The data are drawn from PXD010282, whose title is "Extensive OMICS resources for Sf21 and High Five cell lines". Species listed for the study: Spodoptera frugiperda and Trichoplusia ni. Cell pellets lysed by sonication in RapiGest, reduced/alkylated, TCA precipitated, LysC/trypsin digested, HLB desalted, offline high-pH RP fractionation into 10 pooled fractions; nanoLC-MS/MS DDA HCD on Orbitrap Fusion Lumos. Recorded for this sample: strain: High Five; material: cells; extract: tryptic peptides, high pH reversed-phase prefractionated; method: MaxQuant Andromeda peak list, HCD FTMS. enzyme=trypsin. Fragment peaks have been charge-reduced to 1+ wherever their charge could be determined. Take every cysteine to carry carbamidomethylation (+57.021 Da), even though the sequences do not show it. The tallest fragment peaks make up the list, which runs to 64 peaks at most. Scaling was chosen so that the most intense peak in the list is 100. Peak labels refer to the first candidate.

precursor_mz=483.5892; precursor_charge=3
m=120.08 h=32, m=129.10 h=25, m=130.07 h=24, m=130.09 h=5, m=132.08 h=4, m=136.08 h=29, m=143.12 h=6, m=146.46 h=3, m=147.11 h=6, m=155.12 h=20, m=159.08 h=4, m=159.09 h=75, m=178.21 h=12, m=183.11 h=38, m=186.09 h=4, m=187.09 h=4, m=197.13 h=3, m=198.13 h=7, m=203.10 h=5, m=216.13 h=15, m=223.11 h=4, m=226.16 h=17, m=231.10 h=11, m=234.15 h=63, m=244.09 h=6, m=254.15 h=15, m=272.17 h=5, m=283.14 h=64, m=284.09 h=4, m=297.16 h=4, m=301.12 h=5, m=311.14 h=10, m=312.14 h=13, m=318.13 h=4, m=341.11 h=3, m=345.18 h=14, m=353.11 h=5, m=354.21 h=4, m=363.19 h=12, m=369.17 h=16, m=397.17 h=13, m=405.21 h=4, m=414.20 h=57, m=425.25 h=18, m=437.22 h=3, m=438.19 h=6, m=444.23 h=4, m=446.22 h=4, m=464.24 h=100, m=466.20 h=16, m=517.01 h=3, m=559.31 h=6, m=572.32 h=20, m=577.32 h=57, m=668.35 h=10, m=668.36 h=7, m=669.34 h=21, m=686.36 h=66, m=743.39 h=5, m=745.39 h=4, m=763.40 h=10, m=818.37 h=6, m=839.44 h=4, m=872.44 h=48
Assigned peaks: y1 at 147.11, y2 at 234.15, y3 at 363.19, y4 at 464.24, y5 at 577.32, y6 at 763.40, b2 at 226.16, b3 at 354.21, b4 at 425.25, b5 at 572.32, b6 at 686.36, b7 at 872.44, y1-H2O at 129.10, y1-NH3 at 130.09, y2-H2O at 216.13, y3-H2O at 345.18, y4-H2O at 446.22, y5-H2O at 559.31, y6-H2O at 745.39, b6-H2O at 668.35, b6-NH3 at 669.34, int(TE-CO) at 203.10, int(TE) at 231.10, int(PQA) at 297.16, int(TES) at 318.13, immonium F at 120.08, immonium W at 159.09
Likeliest peptide: KPQAFNWLTESK (99%)
Mods: none | Mass error: -0.1 ppm | Explained intensity: 60% | Backbone bonds with an ion: 10 of 11 | Source protein: 2-hydroxyacyl-CoA lyase (LOC113492403, A0A7E5VBS4) | Residues: 581-592 | Species: Trichoplusia ni | Order taken from the database: K1-P2